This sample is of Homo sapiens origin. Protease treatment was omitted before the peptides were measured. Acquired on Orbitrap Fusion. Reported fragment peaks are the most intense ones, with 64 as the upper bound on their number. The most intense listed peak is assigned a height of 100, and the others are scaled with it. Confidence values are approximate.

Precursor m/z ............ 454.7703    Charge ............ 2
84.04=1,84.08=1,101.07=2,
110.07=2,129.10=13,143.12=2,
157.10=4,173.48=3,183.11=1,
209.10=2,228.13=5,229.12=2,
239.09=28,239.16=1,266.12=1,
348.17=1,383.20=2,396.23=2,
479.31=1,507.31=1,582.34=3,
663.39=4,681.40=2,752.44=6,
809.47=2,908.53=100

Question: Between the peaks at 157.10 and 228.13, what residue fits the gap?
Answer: Observed difference: 71.03. Matching residue: alanine (A). Residue mass: 71.04.

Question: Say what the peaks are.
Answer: 84.04 -> imm. Q-NH3 | 84.08 -> imm. K-NH3 | 101.07 -> imm. Q | 110.07 -> imm. H | 129.10 -> a2 | 157.10 -> b2 | 228.13 -> b3 | 229.12 -> y2-NH3 | 383.20 -> y3 | 396.23 -> b8++ | 582.34 -> y5 | 663.39 -> b7 | 681.40 -> y6 | 752.44 -> y7 | 908.53 -> parent

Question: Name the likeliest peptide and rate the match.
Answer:
1) GVAVKAHQV (confident, 99%)

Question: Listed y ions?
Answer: y3, y5, y6 and y7.

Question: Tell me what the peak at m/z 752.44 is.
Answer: That's y7 at m/z 752.44, in other words the last 7 residues (AVKAHQV), charge 1+.

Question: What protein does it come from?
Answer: DNA topoisomerase 2-alpha (TOP2A, P11388), residues 348 to 356.